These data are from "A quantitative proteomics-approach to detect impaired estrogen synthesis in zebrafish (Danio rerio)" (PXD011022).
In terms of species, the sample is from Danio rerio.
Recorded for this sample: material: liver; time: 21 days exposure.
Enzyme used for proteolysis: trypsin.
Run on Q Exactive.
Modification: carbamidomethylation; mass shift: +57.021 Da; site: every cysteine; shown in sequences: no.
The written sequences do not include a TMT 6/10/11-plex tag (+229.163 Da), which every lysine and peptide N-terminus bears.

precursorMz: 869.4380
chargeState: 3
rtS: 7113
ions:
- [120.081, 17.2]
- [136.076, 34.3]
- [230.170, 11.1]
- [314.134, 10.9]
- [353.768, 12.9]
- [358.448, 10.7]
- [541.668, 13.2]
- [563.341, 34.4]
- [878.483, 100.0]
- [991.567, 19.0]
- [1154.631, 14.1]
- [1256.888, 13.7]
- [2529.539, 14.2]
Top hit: FVSISDLYSPTDVGSDSQIFIS, 60%; anything else, 40%
Precursor neutral mass: 2605.292 Da
Ions assigned:
  120.081 imm. F
  136.076 imm. Y
  230.170 tag ion
  314.134 internal PTD
  563.341 b3
  878.483 b6
  991.567 b7
  1154.631 b8